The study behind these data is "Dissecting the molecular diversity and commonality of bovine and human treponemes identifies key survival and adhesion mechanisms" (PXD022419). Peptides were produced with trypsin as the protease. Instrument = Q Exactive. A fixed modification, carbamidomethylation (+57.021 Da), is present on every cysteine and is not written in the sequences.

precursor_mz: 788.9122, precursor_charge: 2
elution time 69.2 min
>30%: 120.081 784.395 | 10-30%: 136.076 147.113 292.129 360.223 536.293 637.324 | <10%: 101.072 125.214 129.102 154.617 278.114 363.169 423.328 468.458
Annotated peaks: immonium F (120.081), y1-H2O (129.102), immonium Y (136.076), y1 (147.113), int(YN) (278.114), b3 (292.129), y3 (360.223), y6 (637.324), y7 (784.395)
Top candidate: FGSGFALLFGGYNVK (0.90)
Modifications: none | Calculated mass: 1575.8086 Da | Share of listed intensity explained: 82% | Bonds covered: 5 of 14 | Source protein: ABC transporter permease (TPE_1913, S5ZP39) | Protein positions: 453-467 | Residues the ladder does not order: F1-S3, G4-L8, G10-Y12, N13-V14